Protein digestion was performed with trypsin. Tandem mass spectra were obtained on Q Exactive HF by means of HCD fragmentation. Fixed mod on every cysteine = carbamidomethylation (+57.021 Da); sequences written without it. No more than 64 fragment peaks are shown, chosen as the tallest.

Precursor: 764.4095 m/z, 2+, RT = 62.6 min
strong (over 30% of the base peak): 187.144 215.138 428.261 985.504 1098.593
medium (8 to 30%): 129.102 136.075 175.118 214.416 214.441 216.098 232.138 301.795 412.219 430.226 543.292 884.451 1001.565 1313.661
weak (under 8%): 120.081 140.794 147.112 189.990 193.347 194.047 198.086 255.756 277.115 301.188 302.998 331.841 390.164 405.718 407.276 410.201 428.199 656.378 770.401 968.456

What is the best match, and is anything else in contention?
TLSQITNNIDPVGR
Probability: 99%

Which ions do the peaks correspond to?
y(1) (175.118), a(2) (187.144), SQ-H2O internal (198.086), b(2) (215.138), SQ internal (216.098), y(2) (232.138), b(4)-H2O (412.219), y(4) (428.261), b(4) (430.226), y(5) (543.292), y(6) (656.378), y(7) (770.401), y(8) (884.451), y(9) (985.504), y(10) (1098.593), y(12) (1313.661)

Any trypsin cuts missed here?
No.

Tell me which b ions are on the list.
b2 and b4.

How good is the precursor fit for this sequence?
The calculated m/z equals 764.4099; accordingly, the error equals -0.5 ppm.